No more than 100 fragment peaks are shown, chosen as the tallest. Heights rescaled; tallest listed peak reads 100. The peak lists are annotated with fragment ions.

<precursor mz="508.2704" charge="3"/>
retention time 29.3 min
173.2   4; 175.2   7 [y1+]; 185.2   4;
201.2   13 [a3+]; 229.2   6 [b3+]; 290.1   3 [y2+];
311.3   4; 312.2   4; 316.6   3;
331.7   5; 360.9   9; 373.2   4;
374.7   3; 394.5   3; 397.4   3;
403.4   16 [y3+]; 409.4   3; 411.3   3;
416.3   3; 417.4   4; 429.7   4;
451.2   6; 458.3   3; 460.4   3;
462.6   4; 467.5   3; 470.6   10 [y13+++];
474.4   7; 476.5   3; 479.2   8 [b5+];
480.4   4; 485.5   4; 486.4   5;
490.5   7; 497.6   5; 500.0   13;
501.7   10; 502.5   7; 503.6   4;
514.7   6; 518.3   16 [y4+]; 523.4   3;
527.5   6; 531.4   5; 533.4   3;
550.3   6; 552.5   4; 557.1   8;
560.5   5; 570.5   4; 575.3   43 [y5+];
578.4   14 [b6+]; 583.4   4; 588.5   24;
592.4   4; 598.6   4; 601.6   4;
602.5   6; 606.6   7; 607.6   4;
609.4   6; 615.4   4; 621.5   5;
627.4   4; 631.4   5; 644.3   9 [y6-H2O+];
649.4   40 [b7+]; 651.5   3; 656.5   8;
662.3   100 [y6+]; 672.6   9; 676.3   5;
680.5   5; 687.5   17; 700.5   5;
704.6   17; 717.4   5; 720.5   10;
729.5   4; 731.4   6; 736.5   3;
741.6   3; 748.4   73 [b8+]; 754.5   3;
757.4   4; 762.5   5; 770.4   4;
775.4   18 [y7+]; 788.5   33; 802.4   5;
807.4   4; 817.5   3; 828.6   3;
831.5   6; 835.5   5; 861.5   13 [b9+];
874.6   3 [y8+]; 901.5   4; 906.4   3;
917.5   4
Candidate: GGNLHVAVISGDIDR
Certainty: very high
Alternative assignments: none
PTMs: none
Chemical formula: C64H107N21O22
Monoisotopic mass: 1521.7900 Da
Intensity explained: 45%
Precursor neutral mass: 1521.789 Da
Order not shown by the fragments: L4-H5

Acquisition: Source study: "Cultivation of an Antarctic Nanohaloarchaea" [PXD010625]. Sample conditions: run type: fraction series; organism: Candidatus Nanohaloarchaeum antarcticus with Halorubrum lacusprofundi (enrichment co-culture); material: cells (whole cell protein extract); extract: SDS-PAGE gel slice, in-gel trypsin digest; fraction: gel slice below 52 kDa. The protein sample was treated with trypsin for digestion. What were the spectra measured on? Orbitrap Fusion Lumos. The fragment scans are low resolution (about ±0.5 m/z).